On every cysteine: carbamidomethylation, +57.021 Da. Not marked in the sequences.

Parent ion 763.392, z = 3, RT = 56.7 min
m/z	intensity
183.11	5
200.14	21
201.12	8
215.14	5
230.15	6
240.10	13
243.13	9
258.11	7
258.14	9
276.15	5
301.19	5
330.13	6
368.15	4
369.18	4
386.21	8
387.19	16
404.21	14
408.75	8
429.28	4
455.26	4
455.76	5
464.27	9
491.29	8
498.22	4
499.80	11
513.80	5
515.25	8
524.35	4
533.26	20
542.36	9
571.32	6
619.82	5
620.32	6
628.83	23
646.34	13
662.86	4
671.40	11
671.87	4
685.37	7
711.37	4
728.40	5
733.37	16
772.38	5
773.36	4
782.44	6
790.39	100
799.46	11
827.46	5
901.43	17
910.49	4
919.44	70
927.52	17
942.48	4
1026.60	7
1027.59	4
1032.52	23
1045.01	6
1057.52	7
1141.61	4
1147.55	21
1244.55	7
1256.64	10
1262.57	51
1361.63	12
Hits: {"AKTKLEQQVDDLEGSLEQEK": "secure"}
Mods: none; Molecular formula: C96H162N26O38; Calculated mass: 2287.1543 Da; Measured neutral mass: 2287.154 Da; Order taken from the database: A1-K2, E19-K20
Peaks accounted for:
183.11,b2-NH3
200.14,b2
201.12,internal-SL
215.14,internal-LE-CO
230.15,internal-KT
240.10,internal-EQ-H2O
243.13,internal-LE
258.11,internal-EQ
258.14,y2-H2O
276.15,y2
301.19,b3
330.13,internal-VDD
386.21,y3-H2O
387.19,y3-NH3
404.21,y3
429.28,b4
455.26,b8-H2O^2
455.76,b8-NH3^2
464.27,b8^2
513.80,b9^2
515.25,y4-H2O
524.35,b5-H2O
533.26,y4
542.36,b5
571.32,b10^2
619.82,b11-H2O^2
620.32,b11-NH3^2
628.83,b11^2
646.34,y5
671.40,b6
685.37,b12^2
733.37,y6
772.38,y7-H2O
773.36,y7-NH3
782.44,b7-NH3
790.39,y7
799.46,b7
901.43,y8-H2O
910.49,b8-NH3
919.44,y8
927.52,b8
1026.60,b9
1032.52,y9
1045.01,y18^2
1141.61,b10
1147.55,y10
1244.55,y11-H2O
1256.64,b11
1262.57,y11
1361.63,y12

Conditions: Sampled organism(s): Mus musculus. Digest: trypsin. Fragmentation by HCD; spectra measured on Q Exactive HF.